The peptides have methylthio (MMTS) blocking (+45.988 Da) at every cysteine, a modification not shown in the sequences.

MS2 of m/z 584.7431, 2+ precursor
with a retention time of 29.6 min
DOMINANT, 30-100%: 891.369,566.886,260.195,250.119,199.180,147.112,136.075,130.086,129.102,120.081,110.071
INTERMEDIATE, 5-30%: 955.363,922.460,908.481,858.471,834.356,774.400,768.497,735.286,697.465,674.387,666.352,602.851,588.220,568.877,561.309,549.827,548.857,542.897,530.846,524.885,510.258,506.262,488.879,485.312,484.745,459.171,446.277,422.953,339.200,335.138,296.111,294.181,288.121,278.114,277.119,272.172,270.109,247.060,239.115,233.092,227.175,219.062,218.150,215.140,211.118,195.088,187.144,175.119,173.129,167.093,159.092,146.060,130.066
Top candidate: NYGVFEYCK (99%)
Mods: only the fixed ones; Monoisotopic mass: 1167.4729 Da; Error: -1.1 ppm; Bond coverage: 7 of 8; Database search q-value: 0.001; Neutral mass: 1167.472 Da; Stretches of unproven order: N1-Y2
Matched peaks: 120.081 is immonium F; 129.102 is y1-H2O+; 130.086 is y1-NH3+; 136.075 is immonium Y; 147.112 is y1+; 250.119 is a2+; 278.114 is b2+; 296.111 is y2+; 335.138 is b3+; 459.171 is y3+; 588.220 is y4+; 735.286 is y5+; 834.356 is y6+; 891.369 is y7+

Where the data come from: The protein sample was treated with trypsin for digestion. Instrument and fragmentation method: Orbitrap Exploris 480, HCD.